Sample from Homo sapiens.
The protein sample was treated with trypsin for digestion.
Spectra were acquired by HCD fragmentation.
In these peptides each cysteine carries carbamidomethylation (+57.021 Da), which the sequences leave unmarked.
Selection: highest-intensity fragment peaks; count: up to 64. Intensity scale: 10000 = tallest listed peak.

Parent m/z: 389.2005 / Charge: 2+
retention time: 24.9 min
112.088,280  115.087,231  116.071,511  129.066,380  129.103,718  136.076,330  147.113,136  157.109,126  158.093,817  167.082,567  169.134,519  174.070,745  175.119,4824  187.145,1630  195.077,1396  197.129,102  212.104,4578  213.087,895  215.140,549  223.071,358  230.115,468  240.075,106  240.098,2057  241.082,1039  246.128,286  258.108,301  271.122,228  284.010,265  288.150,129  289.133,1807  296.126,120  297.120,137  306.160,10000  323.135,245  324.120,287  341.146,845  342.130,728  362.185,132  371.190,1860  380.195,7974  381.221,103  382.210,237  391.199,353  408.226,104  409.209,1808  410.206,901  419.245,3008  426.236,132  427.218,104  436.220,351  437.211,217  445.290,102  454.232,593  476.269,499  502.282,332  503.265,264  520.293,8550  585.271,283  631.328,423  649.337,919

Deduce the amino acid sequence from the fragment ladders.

The precursor has m/z 389.2005 and charge 2+, which gives a neutral mass of 776.386 Da.

y ions, from the C-terminus, starting at water plus a proton (19.018):
y1 175.119: +156.101 = R
y2 306.160: +131.041 = M
y3 419.245: +113.085 = L/I
y4 520.293: +101.048 = T
y5 649.337: +129.044 = E
How far from the last y ion to MH+? 128.06 = Q

Assigned peptide QETIMR, theoretical mass 776.385 Da. Caveat: nothing in these steps tells L from I.

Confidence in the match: 99%
Interpreted peaks: 306.160: y2; 520.293: y4; 380.195: parent-18^2; 175.119: y1; 419.245: y3; 240.098: b2-18; 289.133: y2-17; 187.145: internal-TI-28; 241.082: b2-17; 649.337: y5; 341.146: b3-18; 158.093: y1-17; 342.130: b3-17; 454.232: b4-18; 215.140: internal-TI; 230.115: a2; 631.328: y5-18; 502.282: y4-18; 258.108: b2; 585.271: b5-18; 112.088: imm. R-17; 503.265: y4-17; 288.150: y2-18; 157.109: y1-18; 197.129: internal-TI-18